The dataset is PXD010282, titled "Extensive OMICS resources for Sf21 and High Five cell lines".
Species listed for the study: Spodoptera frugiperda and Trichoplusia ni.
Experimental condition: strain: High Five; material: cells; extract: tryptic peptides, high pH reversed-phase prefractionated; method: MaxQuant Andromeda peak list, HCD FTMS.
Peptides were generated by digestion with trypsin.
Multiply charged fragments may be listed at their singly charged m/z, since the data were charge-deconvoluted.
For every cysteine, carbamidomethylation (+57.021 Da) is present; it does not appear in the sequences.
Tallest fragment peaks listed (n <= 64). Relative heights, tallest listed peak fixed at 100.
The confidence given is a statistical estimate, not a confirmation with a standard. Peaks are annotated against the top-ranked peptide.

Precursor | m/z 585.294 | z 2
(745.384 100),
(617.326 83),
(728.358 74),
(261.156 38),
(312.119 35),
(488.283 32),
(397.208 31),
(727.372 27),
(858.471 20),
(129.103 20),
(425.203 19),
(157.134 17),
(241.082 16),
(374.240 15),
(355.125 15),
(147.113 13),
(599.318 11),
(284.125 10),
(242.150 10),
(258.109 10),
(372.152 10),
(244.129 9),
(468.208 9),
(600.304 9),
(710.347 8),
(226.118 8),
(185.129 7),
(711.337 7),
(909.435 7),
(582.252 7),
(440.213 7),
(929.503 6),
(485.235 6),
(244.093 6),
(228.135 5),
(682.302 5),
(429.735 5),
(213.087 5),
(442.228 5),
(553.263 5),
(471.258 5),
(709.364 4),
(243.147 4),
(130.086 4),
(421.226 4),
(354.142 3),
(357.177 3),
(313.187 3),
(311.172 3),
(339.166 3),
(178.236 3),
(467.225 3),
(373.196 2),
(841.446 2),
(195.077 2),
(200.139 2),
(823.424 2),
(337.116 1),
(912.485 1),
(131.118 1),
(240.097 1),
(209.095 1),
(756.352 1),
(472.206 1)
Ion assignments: {"y1": 147.11, "y2": 261.16, "y3": 374.24, "y4": 488.28, "y5": 617.33, "y6": 745.38, "y6++": 373.20, "y7": 858.47, "y7++": 429.74, "y8": 929.50, "b2": 241.08, "b3": 312.12, "b4": 425.20, "b5": 553.26, "b6": 682.30, "b8": 909.44, "y1-H2O": 129.10, "y1-NH3": 130.09, "y2-H2O": 243.15, "y2-NH3": 244.13, "y4-NH3": 471.26, "y5-H2O": 599.32, "y5-NH3": 600.30, "y6-H2O": 727.37, "y6-NH3": 728.36, "y7-NH3": 841.45, "y7-NH3++": 421.23, "y8-NH3": 912.49, "a2": 213.09, "a3": 284.13, "a4": 397.21, "internal AL-CO": 157.13, "internal AL": 185.13, "internal NL-CO": 200.14, "internal NL": 228.14, "internal QE-H2O": 240.10, "internal LQ": 242.15, "internal EN": 244.09, "internal QE": 258.11, "internal ALQ": 313.19, "internal ENL-H2O": 339.17, "internal QEN-H2O": 354.14, "internal ENL": 357.18, "internal QEN": 372.15, "internal EALQ": 442.23, "internal LQEN": 485.24}
Likeliest peptide: [Gln->pyro-Glu]-QEALQENLNK, 99%
Modified residues: cyclisation to pyroglutamate on the N-terminus
Chemical formula: C49H80N14O19
Calculated mass: 1168.5724 Da
Matched intensity: 90%
Bond coverage: 8 of 9
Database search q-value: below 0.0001
Protein's organism: Trichoplusia ni
Precursor neutral mass: 1168.573 Da
Stretches of unproven order: Q1-E2